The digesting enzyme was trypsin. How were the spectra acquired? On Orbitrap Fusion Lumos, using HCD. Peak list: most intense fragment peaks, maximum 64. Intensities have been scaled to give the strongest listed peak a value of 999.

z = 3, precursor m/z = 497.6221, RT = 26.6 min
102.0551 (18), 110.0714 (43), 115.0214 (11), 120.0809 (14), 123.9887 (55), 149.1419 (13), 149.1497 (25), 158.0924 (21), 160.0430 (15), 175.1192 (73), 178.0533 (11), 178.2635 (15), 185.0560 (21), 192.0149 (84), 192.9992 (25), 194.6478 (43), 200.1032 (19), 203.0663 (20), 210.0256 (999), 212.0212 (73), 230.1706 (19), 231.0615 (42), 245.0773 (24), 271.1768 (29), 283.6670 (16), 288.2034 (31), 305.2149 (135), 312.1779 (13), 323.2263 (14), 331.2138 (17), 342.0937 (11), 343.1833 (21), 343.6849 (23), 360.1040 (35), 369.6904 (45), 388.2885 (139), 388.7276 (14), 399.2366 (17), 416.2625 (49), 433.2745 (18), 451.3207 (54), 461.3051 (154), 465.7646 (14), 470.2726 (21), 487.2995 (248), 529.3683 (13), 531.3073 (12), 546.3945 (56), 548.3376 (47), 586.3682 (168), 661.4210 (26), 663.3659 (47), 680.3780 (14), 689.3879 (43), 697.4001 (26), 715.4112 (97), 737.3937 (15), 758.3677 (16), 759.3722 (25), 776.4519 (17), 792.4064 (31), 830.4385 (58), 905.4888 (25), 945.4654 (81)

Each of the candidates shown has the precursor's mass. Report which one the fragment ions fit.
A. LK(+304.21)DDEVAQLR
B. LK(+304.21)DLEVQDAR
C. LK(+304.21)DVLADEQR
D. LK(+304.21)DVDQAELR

A; LK(+304.21)DDEVAQLR.

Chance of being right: 99%
Fragment matches: 175.1192 [y1]; 288.2034 [y2]; 416.2625 [y3]; 487.2995 [y4]; 586.3682 [y5]; 715.4112 [y6]; 830.4385 [y7]; 945.4654 [y8]; 689.3879 [y9++]; 546.3945 [b2]; 661.4210 [b3]; 331.2138 [b3++]; 776.4519 [b4]; 388.7276 [b4++]; 905.4888 [b5]; 158.0924 [y1-NH3]; 271.1768 [y2-NH3]; 399.2366 [y3-NH3]; 470.2726 [y4-NH3]; 697.4001 [y6-H2O]; 680.3780 [y9-H2O++]; 529.3683 [b2-NH3]; 342.0937 [internal-DDE-H2O]; 360.1040 [internal-DDE]; 663.3659 [internal-K(+304.21)DD]; 792.4064 [internal-K(+304.21)DDE]; 102.0551 [imm(E)]; 305.2149 [cleaved tag]